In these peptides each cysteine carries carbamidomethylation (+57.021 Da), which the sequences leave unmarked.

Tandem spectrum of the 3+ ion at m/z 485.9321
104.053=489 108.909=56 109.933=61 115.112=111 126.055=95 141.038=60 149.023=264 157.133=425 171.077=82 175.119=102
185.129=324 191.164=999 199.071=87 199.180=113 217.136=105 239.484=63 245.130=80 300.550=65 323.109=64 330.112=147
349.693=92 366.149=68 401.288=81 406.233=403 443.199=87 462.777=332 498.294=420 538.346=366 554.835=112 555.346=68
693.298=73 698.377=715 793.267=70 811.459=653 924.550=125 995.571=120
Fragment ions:
104.053 imm. M
157.133 int(LA-28)
175.119 y(1)
185.129 int(LA)
199.071 b(2)-18
217.136 int(ML-28)
245.130 int(ML)
330.112 b(3)-18
349.693 y(5)^2
401.288 y(3)
406.233 y(6)^2
443.199 b(4)-18
462.777 y(7)^2
498.294 y(8)^2
538.346 y(4)
554.835 y(9)^2
698.377 y(5)
811.459 y(6)
924.550 y(7)
995.571 y(8)
Sequence: ESMLAILCHILR
Conf.: 99%
Modifications: only the fixed ones; Formula: C63H110N18O17S2; Precursor mass error: +0.5 ppm; Matched intensity: 70%; Protein's organism: Homo sapiens; Residues whose order the peaks leave open: E1-M3

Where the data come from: Sample species: Homo sapiens. Sample details: run type: fraction series; strain: Hep3B; material: cells; health: hepatocellular carcinoma; method: Q Exactive, data-dependent LC-MS/MS; fraction: fraction 22. MS/MS fragmentation: HCD.